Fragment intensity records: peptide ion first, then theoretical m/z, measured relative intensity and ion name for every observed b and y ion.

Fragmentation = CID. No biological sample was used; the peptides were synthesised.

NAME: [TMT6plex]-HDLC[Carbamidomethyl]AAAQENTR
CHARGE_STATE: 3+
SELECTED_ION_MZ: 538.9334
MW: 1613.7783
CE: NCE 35
idx	m/e	int	Ion
1	241.632	2	b2²⁺
2	276.167	2	y2
3	298.174	8	b3²⁺
4	324.159	5	y5²⁺
5	359.678	6	y6²⁺
6	367.229	3	b1
7	378.189	50	b4²⁺
8	390.210	8	y3
9	395.196	8	y7²⁺
10	413.708	84	b5²⁺
11	430.715	4	y8²⁺
12	449.226	100	b6²⁺
13	482.256	8	b2
14	484.745	30	b7²⁺
15	510.730	10	y9²⁺
16	519.252	22	y4
17	548.774	13	b8²⁺
18	567.272	2	y10²⁺
19	595.340	19	b3
20	613.295	6	b9²⁺
21	647.311	41	y5
22	670.317	3	b10²⁺
23	718.348	49	y6
24	720.841	5	b11²⁺
25	755.371	5	b4
26	789.385	35	y7
27	826.408	9	b5
28	860.422	13	y8
29	897.445	5	b6
30	968.482	3	b7
31	1020.453	2	y9

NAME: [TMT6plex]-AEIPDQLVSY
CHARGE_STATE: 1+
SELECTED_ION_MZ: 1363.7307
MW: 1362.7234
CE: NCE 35
idx	m/e	int	Ion
1	430.250	34	b2
2	543.334	60	b3
3	640.387	4	b4
4	755.414	89	b5
5	821.404	13	y7
6	883.472	40	b6
7	934.488	6	y8
8	996.556	71	b7
9	1063.531	1	y9
10	1095.625	100	b8
11	1182.657	36	b9

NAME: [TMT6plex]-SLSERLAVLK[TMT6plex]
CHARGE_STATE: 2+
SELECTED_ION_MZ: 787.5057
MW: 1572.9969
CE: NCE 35
idx	m/e	int	Ion
1	317.202	17	b1
2	376.276	99	y1
3	401.735	5	b5²⁺
4	430.286	15	b2
5	464.829	71	y6²⁺
6	489.360	79	y2
7	493.795	4	b7²⁺
8	517.318	15	b3
9	529.350	14	y7²⁺
10	543.329	19	b8²⁺
11	572.866	12	y8²⁺
12	588.428	35	y3
13	599.871	47	b9²⁺
14	629.408	21	y9²⁺
15	646.361	56	b4
16	659.465	44	y4
17	772.549	95	y5
18	802.462	28	b5
19	915.546	10	b6
20	928.651	54	y6
21	986.583	28	b7
22	1057.693	21	y7
23	1085.652	53	b8
24	1144.725	22	y8
25	1198.736	100	b9
26	1257.809	15	y9

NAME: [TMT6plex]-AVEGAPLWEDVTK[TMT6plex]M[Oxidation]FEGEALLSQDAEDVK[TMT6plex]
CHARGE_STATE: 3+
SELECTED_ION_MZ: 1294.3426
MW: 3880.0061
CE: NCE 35
idx	m/e	int	Ion
1	376.276	11	y1
2	400.276	5	b2
3	475.344	53	y2
4	529.318	37	b3
5	586.340	16	b4
6	590.371	11	y3
7	657.377	42	b5
8	719.414	5	y4
9	773.912	5	y12²⁺
10	790.451	53	y5
11	867.514	11	b7
12	905.478	26	y6
13	928.022	21	b13²⁺
14	1001.540	16	b14²⁺
15	1033.536	21	y7
16	1053.593	11	b8
17	1075.074	16	b15²⁺
18	1120.568	63	y8
19	1139.595	42	b16²⁺
20	1168.106	11	b17²⁺
21	1182.636	26	b9
22	1192.625	16	y17²⁺
23	1232.627	47	b18²⁺
24	1233.652	58	y9
25	1243.148	32	y18²⁺
26	1268.146	58	b19²⁺
27	1297.663	11	b10
28	1324.688	37	b20²⁺
29	1346.736	21	y10
30	1350.196	37	y20²⁺
31	1381.230	37	b21²⁺
32	1396.731	16	b11
33	1414.717	16	y21²⁺
34	1417.774	32	y11
35	1424.746	26	b22²⁺
36	1488.775	11	b23²⁺
37	1507.757	16	y22²⁺
38	1546.816	100	y12
39	1564.299	5	y23²⁺
40	1581.807	63	b25²⁺
41	1603.838	42	y13
42	1612.825	47	y24²⁺
43	1646.328	37	b26²⁺
44	1648.344	11	y25²⁺
45	1676.855	16	y26²⁺
46	1703.842	95	b27²⁺
47	1732.880	21	y14
48	1741.376	11	y27²⁺
49	1753.376	26	b28²⁺
50	1790.910	16	y28²⁺
51	1855.037	26	b13
52	1879.949	5	y15

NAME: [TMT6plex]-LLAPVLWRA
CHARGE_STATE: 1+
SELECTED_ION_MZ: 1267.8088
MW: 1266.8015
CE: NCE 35
idx	m/e	int	Ion
1	432.235	3	y3
2	456.338	51	b2
3	527.375	100	b3
4	545.319	5	y4
5	624.428	15	b4
6	723.497	79	b5
7	741.441	22	y6
8	812.478	17	y7
9	836.581	96	b6
10	925.562	11	y8
11	1022.660	49	b7
12	1178.761	82	b8

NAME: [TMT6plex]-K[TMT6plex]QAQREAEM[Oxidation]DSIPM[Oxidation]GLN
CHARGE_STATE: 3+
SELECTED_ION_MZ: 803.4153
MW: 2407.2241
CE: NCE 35
idx	m/e	int	Ion
1	547.254	21	y5
2	600.367	1	b6²⁺
3	700.407	5	b8²⁺
4	715.487	1	b2
5	773.924	1	b9²⁺
6	786.524	1	b3
7	831.438	8	b10²⁺
8	874.954	17	b11²⁺
9	931.496	100	b12²⁺
10	1053.540	5	b14²⁺
11	1082.051	5	b15²⁺
12	1138.475	2	y10

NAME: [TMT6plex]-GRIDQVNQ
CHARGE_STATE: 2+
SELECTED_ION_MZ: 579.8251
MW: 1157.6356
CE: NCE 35
idx	m/e	int	Ion
1	261.119	11	y2
2	287.192	6	b1
3	336.206	59	b4²⁺
4	400.235	17	b5²⁺
5	443.293	4	b2
6	449.769	19	b6²⁺
7	488.246	15	y4
8	506.790	100	b7²⁺
9	556.377	11	b3
10	671.404	70	b4
11	716.357	1	y6
12	799.462	8	b5
13	872.458	10	y7
14	898.531	11	b6
15	1012.574	10	b7

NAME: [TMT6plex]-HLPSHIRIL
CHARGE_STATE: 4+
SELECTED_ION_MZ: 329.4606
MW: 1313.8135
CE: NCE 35
idx	m/e	int	Ion
1	132.102	3	y1
2	184.118	7	b1²⁺
3	240.660	8	b2²⁺
4	245.186	1	y2
5	246.826	3	y6³⁺
6	257.689	5	y4²⁺
7	267.824	8	b5³⁺
8	279.176	5	y7³⁺
9	289.187	2	b3²⁺
10	316.871	15	y8³⁺
11	357.552	6	b7³⁺
12	367.229	47	b1
13	369.735	4	y6²⁺
14	395.247	5	b8³⁺
15	401.287	33	y3
16	418.261	100	y7²⁺
17	474.803	12	y8²⁺
18	480.313	3	b2
19	514.371	10	y4
20	651.430	1	y5

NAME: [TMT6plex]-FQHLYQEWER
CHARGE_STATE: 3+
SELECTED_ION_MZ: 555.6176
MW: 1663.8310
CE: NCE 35
idx	m/e	int	Ion
1	175.119	4	y1
2	304.162	2	y2
3	321.682	100	b3²⁺
4	374.175	2	y5²⁺
5	377.239	8	b1
6	378.224	75	b4²⁺
7	455.706	7	y6²⁺
8	459.755	42	b5²⁺
9	490.241	20	y3
10	505.297	42	b2
11	512.248	22	y7²⁺
12	523.785	16	b6²⁺
13	580.778	4	y8²⁺
14	588.306	28	b7²⁺
15	619.283	22	y4
16	642.356	74	b3
17	644.807	3	y9²⁺
18	681.346	7	b8²⁺
19	745.867	24	b9²⁺
20	747.342	59	y5
21	755.440	28	b4
22	910.405	81	y6
23	918.503	3	b5
24	1023.489	13	y7